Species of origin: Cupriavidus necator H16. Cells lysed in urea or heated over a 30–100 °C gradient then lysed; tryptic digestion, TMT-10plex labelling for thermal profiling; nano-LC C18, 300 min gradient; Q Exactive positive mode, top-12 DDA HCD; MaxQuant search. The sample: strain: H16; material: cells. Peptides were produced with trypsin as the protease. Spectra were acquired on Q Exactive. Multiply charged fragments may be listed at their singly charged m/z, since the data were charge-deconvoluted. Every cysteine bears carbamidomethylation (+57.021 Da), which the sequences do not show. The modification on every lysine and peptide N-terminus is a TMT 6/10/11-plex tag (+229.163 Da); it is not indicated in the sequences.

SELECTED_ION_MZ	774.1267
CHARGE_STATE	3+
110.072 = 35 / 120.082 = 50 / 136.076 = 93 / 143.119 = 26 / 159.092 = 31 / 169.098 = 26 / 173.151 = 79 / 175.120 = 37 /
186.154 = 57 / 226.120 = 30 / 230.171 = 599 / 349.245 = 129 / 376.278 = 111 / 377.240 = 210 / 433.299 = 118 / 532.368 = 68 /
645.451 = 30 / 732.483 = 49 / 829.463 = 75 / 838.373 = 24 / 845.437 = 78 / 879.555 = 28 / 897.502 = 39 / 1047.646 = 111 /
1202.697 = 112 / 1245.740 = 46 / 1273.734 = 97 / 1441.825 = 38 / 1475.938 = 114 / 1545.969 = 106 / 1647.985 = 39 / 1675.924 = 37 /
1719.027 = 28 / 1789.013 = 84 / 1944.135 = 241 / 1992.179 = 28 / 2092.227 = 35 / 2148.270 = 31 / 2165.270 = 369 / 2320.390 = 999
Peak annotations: 376.28 = y1 +K; 433.30 = y2 +G; 532.37 = y3 +V; 645.45 = y4 +L; 732.48 = y5 +S; 879.56 = y6 +F; 1047.65 = y8 +PA; 1475.94 = y10 +KA; 1647.99 = y12 +GD; 1719.03 = y13 +A; 1944.14 = y15 +PQ; 377.24 = b1 +F; 845.44 = b6; 1202.70 = b7 +K; 1273.73 = b8 +A; 1441.83 = b10 +PA; 1675.92 = b12 +FS; 1789.01 = b13 +L; 829.46 = b12-18^2+; 349.25 = a1; 1245.74 = a8; 169.10 = internal AP; 226.12 = internal PQ; 120.08 = immonium F; 230.17 = whole tag
Hits:
- FPQAGDKAPAFSLVGK	very high, 99%
Precursor error: +1.0 ppm | Intensity explained: 56% | Residues the ladder does not order: P2-Q3, G5-D6, P9-A10